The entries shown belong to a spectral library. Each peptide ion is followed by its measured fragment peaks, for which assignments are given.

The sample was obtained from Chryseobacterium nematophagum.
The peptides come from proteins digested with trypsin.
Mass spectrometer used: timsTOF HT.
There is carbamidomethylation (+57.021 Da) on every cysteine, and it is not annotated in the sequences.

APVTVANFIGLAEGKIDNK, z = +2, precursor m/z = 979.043
370.21 1
376.18 2 y3
440.28 2
450.27 3 b5-H2O
456.24 1
468.29 1 b5
489.26 1 y4
533.26 1
539.32 2 b6
653.37 1 b7
674.39 2 y6
756.43 1
766.41 1
783.41 1 b8-NH3
800.44 1 b8
803.42 1 y7
803.44 2
845.49 1
874.46 4 y8
913.53 1 b9
970.53 4 b10
980.99 3
1026.55 1 y10-H2O
1044.57 6 y10
1083.62 2 b11
1157.63 1
1157.66 3 y11
1157.67 3
1304.72 1 y12
1418.75 2 y13
1489.81 3 y14
1690.92 3
1696.94 1 b17
1788.99 2 y17
1810.98 3 b18
1921.06 2
1941.05 3
1942.02 2
1957.08 100 precursor
1957.98 30
Reliability: secure

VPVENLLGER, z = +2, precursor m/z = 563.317
326.17 6 int. PVE
361.18 14 y3
474.27 17 y4
475.26 4
479.22 4
491.26 4
501.24 4
504.78 8 y9-H2O++
518.28 5
525.30 5
534.31 8
549.31 10
549.31 6
555.30 4
577.28 3
587.35 13 y5
600.31 4
618.39 5
625.35 5
626.31 7
632.35 4
633.38 4
634.37 6
658.38 3
662.33 4
684.37 3 y6-NH3
697.32 5
697.34 7
701.40 27 y6
717.45 4
743.39 10
743.40 8
745.37 3
758.36 4
758.39 6
812.39 13
812.43 8 y7-H2O
828.42 5
830.44 70 y7
841.41 6
850.40 3
857.36 13
857.38 11
911.48 4
927.40 5
928.41 52
928.44 6
929.51 44 y8
930.40 6
957.47 3
958.47 5
966.55 4
1008.54 3 y9-H2O
1009.54 13 y9-NH3
1026.56 100 y9
1027.45 6
1027.48 23
1028.57 4
1031.52 7
1105.61 7
1106.65 5
1124.58 27
1124.61 70
1126.49 9
Reliability: secure